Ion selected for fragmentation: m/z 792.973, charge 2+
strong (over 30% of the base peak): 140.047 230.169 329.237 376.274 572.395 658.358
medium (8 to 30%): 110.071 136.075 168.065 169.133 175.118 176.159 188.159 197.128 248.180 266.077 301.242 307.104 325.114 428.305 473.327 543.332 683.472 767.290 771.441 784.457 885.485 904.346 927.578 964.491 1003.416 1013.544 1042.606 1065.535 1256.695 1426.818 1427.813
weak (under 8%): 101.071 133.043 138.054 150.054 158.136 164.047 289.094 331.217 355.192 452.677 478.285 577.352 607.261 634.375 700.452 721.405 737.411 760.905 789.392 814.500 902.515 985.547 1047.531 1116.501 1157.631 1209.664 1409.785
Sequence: (tmt)-VVDDLNQPVK(tmt) (prob. 0.99)
Mods: a TMT 6/10/11-plex tag on the N-terminus and a TMT 6/10/11-plex tag on K10
Monoisotopic mass: 1583.9289 Da
Explained intensity: 51%
Cleavages seen: 8 of 9
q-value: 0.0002
Protein: Calponin-homology (CH) domain-containing protein (NEMVEDRAFT_v1g239614, A7RNL3)
Residues: 1325-1334
Species: Nematostella vectensis
Residues the ladder does not order: P8-V9
Peak assignments:
m/z 101.07: imm(Q)
m/z 230.17: intact tag
m/z 301.24: a1
m/z 329.24: b1
m/z 376.27: y1
m/z 428.31: b2
m/z 543.33: b3
m/z 572.40: y3
m/z 658.36: b4
m/z 700.45: y4
m/z 771.44: b5
m/z 784.46: parent-17^2+
m/z 814.50: y5
m/z 885.49: b6
m/z 927.58: y6
m/z 985.55: a7
m/z 1013.54: b7
m/z 1042.61: y7
m/z 1157.63: y8
m/z 1209.66: b9
m/z 1256.70: y9

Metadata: Sample source (organism): Nematostella vectensis. Conditions of this sample: material: decellularized mesoglea (extracellular matrix). Proteins were proteolysed with trypsin. MS instrument: Q Exactive.